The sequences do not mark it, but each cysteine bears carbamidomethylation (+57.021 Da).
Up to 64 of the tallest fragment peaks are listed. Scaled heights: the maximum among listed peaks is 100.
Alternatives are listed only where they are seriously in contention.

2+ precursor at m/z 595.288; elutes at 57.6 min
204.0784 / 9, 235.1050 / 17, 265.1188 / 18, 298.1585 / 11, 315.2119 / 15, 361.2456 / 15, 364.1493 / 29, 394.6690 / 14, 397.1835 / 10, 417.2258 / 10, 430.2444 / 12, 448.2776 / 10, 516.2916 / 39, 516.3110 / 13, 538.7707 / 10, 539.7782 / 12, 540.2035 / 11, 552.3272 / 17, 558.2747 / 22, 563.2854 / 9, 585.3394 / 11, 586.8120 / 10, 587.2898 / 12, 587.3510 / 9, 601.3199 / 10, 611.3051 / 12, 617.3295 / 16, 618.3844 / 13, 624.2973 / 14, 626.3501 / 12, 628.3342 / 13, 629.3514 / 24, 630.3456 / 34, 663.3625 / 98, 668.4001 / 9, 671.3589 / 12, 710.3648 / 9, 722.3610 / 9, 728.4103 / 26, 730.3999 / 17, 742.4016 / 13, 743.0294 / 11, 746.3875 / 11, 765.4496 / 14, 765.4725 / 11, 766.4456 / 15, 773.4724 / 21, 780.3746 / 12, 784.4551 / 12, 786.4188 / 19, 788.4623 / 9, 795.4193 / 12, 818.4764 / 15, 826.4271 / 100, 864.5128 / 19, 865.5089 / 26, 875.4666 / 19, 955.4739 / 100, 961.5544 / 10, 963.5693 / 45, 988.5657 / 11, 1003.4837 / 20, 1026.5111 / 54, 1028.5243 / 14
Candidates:
1. YAEYFLRPM [99%]
PTMs: none | Calculated mass: 1188.5638 Da | Intensity explained: 34% | Cleavages seen: 5 of 8 | Protein's organism: Homo sapiens | Neutral mass: 1188.561 Da | Stretches of unproven order: L6-M9
Assignments: b2 = 235.1050, b3 = 364.1493, y4 = 516.2916, y5 = 663.3625, y6 = 826.4271, y7 = 955.4739, y8 = 1026.5111

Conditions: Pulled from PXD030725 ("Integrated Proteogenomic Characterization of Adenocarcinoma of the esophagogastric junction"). Sample organism: Homo sapiens. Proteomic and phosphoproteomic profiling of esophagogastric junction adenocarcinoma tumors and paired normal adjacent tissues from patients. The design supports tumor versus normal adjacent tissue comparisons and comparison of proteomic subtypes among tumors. The enzyme used for digestion was trypsin. The instrument used was autoflex.